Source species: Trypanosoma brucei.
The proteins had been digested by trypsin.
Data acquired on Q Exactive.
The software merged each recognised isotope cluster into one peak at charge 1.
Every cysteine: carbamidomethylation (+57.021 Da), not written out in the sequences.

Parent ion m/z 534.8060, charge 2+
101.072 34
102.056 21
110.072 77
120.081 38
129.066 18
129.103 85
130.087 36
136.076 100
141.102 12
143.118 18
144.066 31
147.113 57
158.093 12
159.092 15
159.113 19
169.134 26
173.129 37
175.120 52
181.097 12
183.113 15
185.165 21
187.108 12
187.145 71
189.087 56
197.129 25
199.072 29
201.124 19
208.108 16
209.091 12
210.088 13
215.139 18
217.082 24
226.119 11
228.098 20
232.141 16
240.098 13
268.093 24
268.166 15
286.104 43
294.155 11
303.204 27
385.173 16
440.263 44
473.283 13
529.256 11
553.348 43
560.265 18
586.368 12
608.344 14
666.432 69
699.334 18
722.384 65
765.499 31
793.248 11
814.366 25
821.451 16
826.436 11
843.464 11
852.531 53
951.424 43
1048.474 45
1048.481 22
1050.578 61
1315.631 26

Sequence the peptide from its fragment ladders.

The precursor appears at m/z 534.8060 with charge 2+; its neutral mass is 1067.597 Da.

y series, C-terminal residue first, counted from water plus a proton (19.018):
y1 147.113: +128.095 = K
y 303.204: +156.091 = tentatively R, or G + V, order unknown
y 440.263: +137.059 = H
y 553.348: +113.085 = L/I
y 666.432: +113.084 = L/I
y 765.499: +99.067 = V
y 852.531: +87.032 = S
Interval from the last y ion to the full peptide (MH+): 216.07 = tentatively D + T, or E + S, order unknown

These singly charged ions give only part of the sequence: {216.07}SVLLH{156.091}K. L is written for L/I.

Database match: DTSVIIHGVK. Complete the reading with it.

216.07 Da is DT, whose residues add up to 216.075.
156.091 Da is GV, whose residues add up to 156.090.
Peptide mass: 1067.598 Da (calculated).

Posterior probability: 0.99
Peaks accounted for: 147.113 [y1], 303.204 [y3], 440.263 [y4], 553.348 [y5], 666.432 [y6], 765.499 [y7], 852.531 [y8], 217.082 [b2], 129.103 [y1-H2O], 130.087 [y1-NH3], 199.072 [b2-H2O], 286.104 [b3-H2O], 385.173 [b4-H2O], 189.087 [a2], 294.155 [internal HGV], 110.072 [H immonium]